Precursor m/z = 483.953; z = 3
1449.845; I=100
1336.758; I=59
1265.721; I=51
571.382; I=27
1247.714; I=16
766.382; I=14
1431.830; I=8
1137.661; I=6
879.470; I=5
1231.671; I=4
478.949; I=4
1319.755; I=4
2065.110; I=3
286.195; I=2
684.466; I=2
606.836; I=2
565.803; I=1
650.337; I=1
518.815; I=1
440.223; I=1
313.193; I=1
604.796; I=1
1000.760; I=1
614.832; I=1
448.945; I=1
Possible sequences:
1. LAQTHTNIPK[+86.0368]LK: strong
Formula: C65H112N18O19
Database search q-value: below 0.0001
Protein match: Dipeptidase 1 (Dpep1, P31428)
Protein's organism: Mus musculus
Ion assignments:
y4++	286.195
y8++	518.815
y4	571.382
y5	684.466
b7	766.382
b8	879.470
y9	1137.661
y10-H2O	1247.714
y10	1265.721
y11	1336.758
prec	1449.845

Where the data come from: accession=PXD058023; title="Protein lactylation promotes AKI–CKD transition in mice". The sample originates from Mus musculus. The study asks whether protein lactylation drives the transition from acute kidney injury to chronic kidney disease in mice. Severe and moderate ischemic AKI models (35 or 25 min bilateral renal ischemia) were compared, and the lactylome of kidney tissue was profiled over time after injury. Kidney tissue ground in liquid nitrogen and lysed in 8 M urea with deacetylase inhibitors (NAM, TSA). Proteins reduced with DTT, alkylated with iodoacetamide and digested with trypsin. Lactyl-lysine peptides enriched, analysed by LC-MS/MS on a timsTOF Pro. Sample conditions: material: kidney. Proteolytic enzyme: trypsin. Spectra were acquired on timsTOF Pro. Note that fragments of known charge are reported as if singly charged.